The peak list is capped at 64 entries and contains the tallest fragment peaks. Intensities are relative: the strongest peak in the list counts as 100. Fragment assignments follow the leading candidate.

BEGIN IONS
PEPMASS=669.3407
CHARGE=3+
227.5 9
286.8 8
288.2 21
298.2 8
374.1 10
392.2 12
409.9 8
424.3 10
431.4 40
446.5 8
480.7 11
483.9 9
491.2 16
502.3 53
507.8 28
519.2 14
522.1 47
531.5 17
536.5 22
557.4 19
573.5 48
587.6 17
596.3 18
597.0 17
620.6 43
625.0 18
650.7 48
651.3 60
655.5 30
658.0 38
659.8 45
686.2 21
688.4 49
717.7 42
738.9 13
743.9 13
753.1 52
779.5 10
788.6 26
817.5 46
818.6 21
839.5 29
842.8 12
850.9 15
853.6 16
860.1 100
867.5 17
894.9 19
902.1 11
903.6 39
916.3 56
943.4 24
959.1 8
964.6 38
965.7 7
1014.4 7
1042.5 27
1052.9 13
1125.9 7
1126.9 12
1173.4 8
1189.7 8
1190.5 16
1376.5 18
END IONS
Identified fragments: y2 at 288.2, y3 at 431.4, y4 at 502.3, b9++ at 522.1, y5 at 573.5, y10++ at 597.0, b11++ at 659.8, b6 at 686.2, y6 at 688.4, y12++ or b12++ at 717.7, b13-H2O++ at 743.9, b13++ at 753.1, b14-H2O++ at 779.5, b14++ at 788.6, y7 at 817.5, y7 isotope at 818.6, y14++ at 839.5, b15-H2O++ at 850.9, b15++ at 860.1, y15++ at 903.6, b16++ at 916.3, b8 at 943.4, y8 at 964.6, y8 isotope at 965.7, b9 at 1042.5, b10 at 1189.7
Rank 1: VTQDELKEVFEDAAE[Methyl]IR
Estimated confidence: probable, 90%
Also possible: none found
Formula: C87H140N22O32
Error: -0.1 ppm
Explained intensity: 58%
Bonds covered: 13 of 16
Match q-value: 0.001
Protein: Nucleolin (NCL, P19338)
Residues: 404-420
Stretches of unproven order: V1-T2, D4-L6

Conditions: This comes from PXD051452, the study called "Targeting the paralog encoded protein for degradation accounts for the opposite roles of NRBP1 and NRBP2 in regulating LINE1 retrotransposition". Taxon: Homo sapiens. Sample details: strain: MCF-7; material: cells; extract: immunoprecipitate, in-gel trypsin digest. The sample was digested using trypsin. Low-resolution MS/MS; allow 0.5 m/z on fragment masses.